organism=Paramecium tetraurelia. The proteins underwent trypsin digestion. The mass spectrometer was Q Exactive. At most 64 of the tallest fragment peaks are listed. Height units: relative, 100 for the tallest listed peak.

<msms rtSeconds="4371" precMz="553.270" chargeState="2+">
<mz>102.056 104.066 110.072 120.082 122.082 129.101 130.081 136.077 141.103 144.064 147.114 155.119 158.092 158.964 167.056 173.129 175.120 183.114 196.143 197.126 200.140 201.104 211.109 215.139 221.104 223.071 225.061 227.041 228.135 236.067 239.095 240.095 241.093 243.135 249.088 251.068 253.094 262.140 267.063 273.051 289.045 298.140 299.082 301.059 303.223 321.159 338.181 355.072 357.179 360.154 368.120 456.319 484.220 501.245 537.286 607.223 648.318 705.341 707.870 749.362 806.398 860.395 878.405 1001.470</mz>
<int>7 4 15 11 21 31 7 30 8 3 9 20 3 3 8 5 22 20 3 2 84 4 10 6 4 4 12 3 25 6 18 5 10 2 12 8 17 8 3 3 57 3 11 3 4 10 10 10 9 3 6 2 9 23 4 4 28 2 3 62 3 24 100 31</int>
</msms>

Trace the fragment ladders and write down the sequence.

Charge 2+ and m/z 553.270 put the neutral mass of the precursor at 1104.525 Da.

y series from the C-terminal end, starting value H2O + H+ (19.018):
y1 175.120: +156.102 = R
y2 338.181: +163.061 = Y
y3 501.245: +163.064 = Y
y4 648.318: +147.073 = F
y5 749.362: +101.044 = T
y6 878.405: +129.043 = E
Difference between MH+ and the last y ion: 227.13 = a gap that fits A + R, or L/I + N, or Q + V (order open)

Start at 1.007 (a proton) and follow the b series from the N-terminus:
b2 228.135: +227.128 = a gap that fits A + R, or L/I + N, or Q + V (order open)
b3 357.179: +129.044 = E

That gives <227.128>ETFYYR; these steps do not settle the rest.

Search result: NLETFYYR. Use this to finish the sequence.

NL accounts for the 227.128 gap (calc. 227.127).
Its calculated mass is 1104.524 Da, and the precursor gives 1104.525.

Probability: 0.99
Peak assignments: 102.056 immonium E; 120.082 immonium F; 136.077 immonium Y; 158.092 y1-NH3; 175.120 y1; 200.140 a2; 211.109 b2-NH3; 215.139 int LE-CO; 228.135 b2; 243.135 int LE; 321.159 y2-NH3; 338.181 y2; 357.179 b3; 484.220 y3-NH3; 501.245 y3; 648.318 y4; 749.362 y5; 860.395 y6-H2O; 878.405 y6